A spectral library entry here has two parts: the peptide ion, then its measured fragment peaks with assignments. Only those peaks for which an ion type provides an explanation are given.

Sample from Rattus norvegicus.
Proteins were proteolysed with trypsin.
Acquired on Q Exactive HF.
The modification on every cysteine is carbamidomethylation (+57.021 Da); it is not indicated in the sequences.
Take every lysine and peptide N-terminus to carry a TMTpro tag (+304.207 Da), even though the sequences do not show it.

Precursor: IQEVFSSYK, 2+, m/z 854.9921
120.081 / 2359 immonium F
136.076 / 3000 immonium Y
305.215 / 6279 whole tag
390.304 / 4400 a1
418.299 / 9981 b1
451.320 / 9258 y1
546.358 / 4335 b2
614.384 / 3779 y2
675.400 / 10000 b3
701.416 / 4613 y3
774.468 / 9664 b4
788.448 / 7204 y4
921.537 / 2645 b5
922.541 / 3091 b5 isotope
935.517 / 4258 y5
936.519 / 5023 y5 isotope
1008.571 / 3487 b6
1034.586 / 4001 y6
1077.592 / 2556 b7-18
1095.603 / 2040 b7
1163.627 / 2815 y7
1291.687 / 4622 y8
Est. probability: 99%

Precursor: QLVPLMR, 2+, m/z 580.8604
158.092 / 426 y1-17
175.119 / 3140 y1
289.133 / 778 y2-17
305.214 / 594 whole tag
433.273 / 1421 b1
499.270 / 1980 y4-17
516.296 / 1720 y4
546.357 / 2504 b2
615.365 / 541 y5
645.426 / 3406 b3
728.451 / 860 y6
855.562 / 731 b5
1160.715 / 10000 precursor
Est. probability: 99%

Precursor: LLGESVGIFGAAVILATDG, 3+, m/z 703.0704
120.081 / 2430 immonium F
187.071 / 805 int. GE
191.066 / 1325 y2
217.082 / 1032 int. ES
292.114 / 723 y3
299.171 / 869 int. GAAV
347.171 / 561 int. FGAA
418.299 / 1784 b1
531.383 / 2276 b2
588.404 / 1471 b3
717.446 / 3157 b4
786.467 / 4780 b5-18
804.479 / 5208 b5
885.535 / 869 b6-18
903.547 / 1508 b6
960.568 / 10000 b7
1073.652 / 3995 b8
1220.722 / 1071 b9
1277.743 / 1538 b10
1348.778 / 936 b11
Est. probability: 99%

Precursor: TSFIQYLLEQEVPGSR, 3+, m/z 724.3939
120.081 / 802 immonium F
136.076 / 5488 immonium Y
175.119 / 677 y1
240.098 / 583 int. EQ-18
242.150 / 502 int. IQ
243.134 / 332 int. LE
249.160 / 350 int. YL-28
258.108 / 646 int. EQ
277.155 / 332 int. YL
399.199 / 1654 y4-17
406.262 / 377 b1
416.225 / 6147 y4
475.283 / 324 b2-18
493.294 / 931 b2
515.294 / 2223 y5
612.367 / 716 a3
622.352 / 668 b3-18
640.363 / 7441 b3
644.336 / 1687 y6
753.446 / 6660 b4
754.386 / 418 y7-18
755.368 / 709 y7-17
772.395 / 2871 y7
853.510 / 570 a5
881.505 / 10000 b5
883.423 / 872 y8-18
901.437 / 3972 y8
1014.521 / 4023 y9
1016.575 / 495 a6
1027.543 / 295 b6-17
1044.568 / 5059 b6
1127.606 / 1337 y10
1157.653 / 1809 b7
1270.737 / 424 b8
1290.669 / 1209 y11
Est. probability: 99%

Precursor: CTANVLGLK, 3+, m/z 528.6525
186.087 / 295 int. AN
305.214 / 814 whole tag
451.320 / 4507 y1
465.245 / 1076 b1
538.298 / 392 a2
548.281 / 695 b2-18
564.404 / 1521 y2
566.292 / 2474 b2
609.335 / 321 a3
619.319 / 886 b3-18
621.425 / 6035 y3
637.330 / 3145 b3
723.377 / 964 a4
734.510 / 1608 y4
751.372 / 10000 b4
822.446 / 782 a5
850.441 / 3970 b5
1020.546 / 370 b7
Est. probability: 99%